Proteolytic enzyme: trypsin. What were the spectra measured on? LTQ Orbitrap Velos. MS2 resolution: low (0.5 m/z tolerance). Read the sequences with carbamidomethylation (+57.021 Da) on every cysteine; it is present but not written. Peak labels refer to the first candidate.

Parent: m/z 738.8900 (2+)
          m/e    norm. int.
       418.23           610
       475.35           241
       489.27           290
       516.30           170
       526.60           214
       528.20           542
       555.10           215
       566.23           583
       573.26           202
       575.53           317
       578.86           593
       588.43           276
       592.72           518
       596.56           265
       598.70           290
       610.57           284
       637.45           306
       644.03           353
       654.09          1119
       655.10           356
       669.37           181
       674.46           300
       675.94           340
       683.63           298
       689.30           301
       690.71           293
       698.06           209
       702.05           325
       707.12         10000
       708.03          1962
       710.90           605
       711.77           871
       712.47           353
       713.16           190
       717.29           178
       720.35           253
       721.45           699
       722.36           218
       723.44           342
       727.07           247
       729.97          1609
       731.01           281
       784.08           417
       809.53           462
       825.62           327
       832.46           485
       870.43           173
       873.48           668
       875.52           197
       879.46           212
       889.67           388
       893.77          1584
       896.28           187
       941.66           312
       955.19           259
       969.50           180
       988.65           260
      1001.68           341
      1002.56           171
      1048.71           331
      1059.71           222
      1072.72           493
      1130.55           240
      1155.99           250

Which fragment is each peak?
418.23 is y4+; 489.27 is y5+; 588.43 is y6+; 654.09 is y13++; 729.97 is parent-H2O++; 873.48 is y9+; 889.67 is b9+; 988.65 is b10+; 1001.68 is y10+; 1002.56 is y10+ 13C; 1059.71 is b11+; 1072.72 is y11+; 1130.55 is b12+

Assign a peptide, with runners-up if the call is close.
GLSM[Oxidation]AKEGVVAAAEK
Estimated confidence: 99%